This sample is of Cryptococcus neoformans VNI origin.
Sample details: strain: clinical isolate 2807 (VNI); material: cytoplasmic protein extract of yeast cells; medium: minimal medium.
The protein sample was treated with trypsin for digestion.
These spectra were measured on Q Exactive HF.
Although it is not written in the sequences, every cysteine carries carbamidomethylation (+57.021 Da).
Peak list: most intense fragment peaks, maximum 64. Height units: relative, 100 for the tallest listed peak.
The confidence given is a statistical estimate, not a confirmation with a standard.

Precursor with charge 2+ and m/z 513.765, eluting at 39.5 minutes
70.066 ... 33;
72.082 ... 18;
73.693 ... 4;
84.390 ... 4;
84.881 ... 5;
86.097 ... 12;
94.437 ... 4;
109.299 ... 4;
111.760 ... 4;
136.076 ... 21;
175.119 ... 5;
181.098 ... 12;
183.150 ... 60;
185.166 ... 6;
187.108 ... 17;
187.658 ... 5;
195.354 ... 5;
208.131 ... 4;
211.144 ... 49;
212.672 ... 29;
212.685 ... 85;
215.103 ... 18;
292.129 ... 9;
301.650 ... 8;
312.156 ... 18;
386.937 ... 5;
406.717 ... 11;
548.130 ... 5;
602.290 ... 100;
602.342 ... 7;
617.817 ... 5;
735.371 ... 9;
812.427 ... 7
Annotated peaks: immonium P at 70.066 | immonium V at 72.082 | immonium L/I at 86.097 | y1 at 175.119 | internal PI-28 at 183.150 | a2 at 187.108 | internal PI at 211.144 | b2 at 215.103 | y5^2+ at 301.650 | b3 at 312.156 | y7^2+ at 406.717 | y5 at 602.290 | y7 at 812.427
Possible peptides:
1) VDPIPNTDR | secure
PTMs: none
Molecular formula: C43H71N13O16
Calculated monoisotopic mass: 1025.5142 Da
Share of listed intensity explained: 61%
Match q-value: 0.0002
Source protein: Alpha-1,4 glucan phosphorylase (CNAG_06666, J9VRE2)
Protein positions: 296-304
Protein's organism: Cryptococcus neoformans
Stretches of unproven order: V1-D2, P5-D8